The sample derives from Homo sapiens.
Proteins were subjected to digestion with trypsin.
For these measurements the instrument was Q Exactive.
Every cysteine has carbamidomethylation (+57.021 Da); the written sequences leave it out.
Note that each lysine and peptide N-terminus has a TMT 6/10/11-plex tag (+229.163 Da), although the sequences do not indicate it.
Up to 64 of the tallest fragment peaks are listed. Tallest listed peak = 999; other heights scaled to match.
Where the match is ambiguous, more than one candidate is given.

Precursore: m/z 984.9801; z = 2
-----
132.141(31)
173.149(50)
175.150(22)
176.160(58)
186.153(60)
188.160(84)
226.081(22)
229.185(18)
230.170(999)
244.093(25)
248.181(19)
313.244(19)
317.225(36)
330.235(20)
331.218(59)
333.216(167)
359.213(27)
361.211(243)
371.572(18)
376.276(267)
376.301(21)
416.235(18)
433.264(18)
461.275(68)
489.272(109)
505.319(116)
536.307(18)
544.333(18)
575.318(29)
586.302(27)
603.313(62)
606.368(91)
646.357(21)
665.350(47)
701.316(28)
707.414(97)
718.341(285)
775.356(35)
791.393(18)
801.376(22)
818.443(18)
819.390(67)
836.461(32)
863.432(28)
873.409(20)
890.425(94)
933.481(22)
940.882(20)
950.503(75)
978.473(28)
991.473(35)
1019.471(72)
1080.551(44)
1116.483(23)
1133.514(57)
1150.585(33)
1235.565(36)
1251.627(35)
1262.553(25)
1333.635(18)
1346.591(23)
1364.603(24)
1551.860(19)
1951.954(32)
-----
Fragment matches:
376.276 → y1
505.319 → y2
606.368 → y3
707.414 → y4
836.461 → y5
950.503 → y6
1150.585 → y8
1251.627 → y9
361.211 → b1
489.272 → b2
603.313 → b3
718.341 → b4
819.390 → b5
890.425 → b6
1019.471 → b7
1133.514 → b8
1262.553 → b9
818.443 → y5-H2O
933.481 → y6-NH3
701.316 → b4-NH3
801.376 → b5-H2O
873.409 → b6-NH3
1116.483 → b8-NH3
1346.591 → b10-NH3
333.216 → a1
461.275 → a2
575.318 → a3
791.393 → a5
991.473 → a7
226.081 → internal EN-H2O
244.093 → internal EN
230.170 → intact tag
Ranking:
1. MQNDTAENETTEK (confidence 0.99)
Formula: C74[13C]8H135N19[15N]2O32S; Precursor mass error: -2.8 ppm; Bond coverage: 12 of 12; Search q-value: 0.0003; Protein: Caldesmon (CALD1, Q05682)